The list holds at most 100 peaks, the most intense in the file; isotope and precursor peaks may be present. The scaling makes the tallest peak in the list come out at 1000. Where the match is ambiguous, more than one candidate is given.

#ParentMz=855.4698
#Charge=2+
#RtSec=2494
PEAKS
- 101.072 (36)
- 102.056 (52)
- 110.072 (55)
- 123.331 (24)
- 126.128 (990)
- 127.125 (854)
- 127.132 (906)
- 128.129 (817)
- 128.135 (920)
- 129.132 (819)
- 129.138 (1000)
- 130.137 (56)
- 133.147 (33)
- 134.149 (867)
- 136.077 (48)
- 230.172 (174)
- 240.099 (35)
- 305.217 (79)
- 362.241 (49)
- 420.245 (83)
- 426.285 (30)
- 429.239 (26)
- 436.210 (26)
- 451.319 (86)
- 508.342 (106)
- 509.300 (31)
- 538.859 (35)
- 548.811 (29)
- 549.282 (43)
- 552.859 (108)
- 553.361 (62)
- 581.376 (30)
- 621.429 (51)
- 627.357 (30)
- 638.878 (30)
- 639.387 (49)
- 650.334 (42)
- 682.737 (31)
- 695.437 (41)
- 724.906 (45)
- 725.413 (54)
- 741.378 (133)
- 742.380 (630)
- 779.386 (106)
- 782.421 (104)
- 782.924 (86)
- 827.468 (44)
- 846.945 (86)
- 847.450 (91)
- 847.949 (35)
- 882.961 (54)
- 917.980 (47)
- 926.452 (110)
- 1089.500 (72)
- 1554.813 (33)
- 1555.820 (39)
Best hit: [+304.2071]-DETEFYLGK[+304.2071]
P(correct): 99%
Chemical formula: C66[13C]14H122N12[15N]4O24; Error: +4.8 ppm; Matched intensity: 79%; Bonds covered: 8 of 8; Source protein: Large ribosomal subunit protein eL33 (Rpl35a, O55142); Residues: 37-45; Taxon: Mus musculus; Neutral mass: 1708.925 Da
Fragment assignments: 102.056 -> immonium E, 126.128 -> reporter ion, 127.125 -> reporter ion, 127.132 -> reporter ion, 128.129 -> reporter ion, 128.135 -> reporter ion, 129.132 -> reporter ion, 129.138 -> reporter ion, 130.137 -> reporter ion, 133.147 -> reporter ion, 134.149 -> reporter ion, 136.077 -> immonium Y, 305.217 -> whole tag, 420.245 -> b1, 451.319 -> y1, 508.342 -> y2, 549.282 -> b2, 621.429 -> y3, 650.334 -> b3, 779.386 -> b4, 846.945 -> prec-17^2+, 847.450 -> prec-17^2+ 13C, 847.949 -> prec-17^2+ 13C2, 926.452 -> b5, 1089.500 -> b6

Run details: The sample under study is from Mus musculus. The protein sample was treated with trypsin for digestion. MS used: Orbitrap Fusion Lumos.